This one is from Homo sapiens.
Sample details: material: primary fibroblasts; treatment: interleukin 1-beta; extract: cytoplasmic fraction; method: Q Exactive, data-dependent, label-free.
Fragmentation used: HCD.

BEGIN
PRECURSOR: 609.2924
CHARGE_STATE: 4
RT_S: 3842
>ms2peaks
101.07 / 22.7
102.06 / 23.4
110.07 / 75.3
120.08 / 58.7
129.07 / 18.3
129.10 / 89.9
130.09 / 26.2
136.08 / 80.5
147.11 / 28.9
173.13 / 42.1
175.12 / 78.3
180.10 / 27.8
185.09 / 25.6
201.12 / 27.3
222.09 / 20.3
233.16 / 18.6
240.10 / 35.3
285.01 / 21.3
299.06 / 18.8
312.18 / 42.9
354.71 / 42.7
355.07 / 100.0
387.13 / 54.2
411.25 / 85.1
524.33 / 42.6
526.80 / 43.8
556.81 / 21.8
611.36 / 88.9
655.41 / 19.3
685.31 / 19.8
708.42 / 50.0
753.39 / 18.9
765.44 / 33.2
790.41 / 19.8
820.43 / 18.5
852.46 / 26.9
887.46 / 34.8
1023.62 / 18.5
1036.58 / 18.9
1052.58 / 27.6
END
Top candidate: QQM[+15.9949]WISKQEYDESGPSIVHR (0.90)
Modified residues: oxidation on M3
Calculated monoisotopic mass: 2433.1383 Da
Mass error: +0.9 ppm
Intensity explained: 57%
Observed mass: 2433.140 Da
Residues whose order the peaks leave open: Q1-E12
Fragment matches: {"a(1)": 101.07, "immonium E": 102.06, "immonium H": 110.07, "immonium Y": 136.08, "internal IS-CO": 173.13, "y(1)": 175.12, "internal PS": 185.09, "internal IS": 201.12, "b(2)-NH3": 240.10, "y(2)": 312.18, "y(6) 2+": 354.71, "b(3)-NH3": 387.13, "y(3)": 411.25, "y(4)": 524.33, "y(5)": 611.36, "b(5)-H2O": 685.31, "y(6)": 708.42, "y(7)": 765.44, "y(8)": 852.46}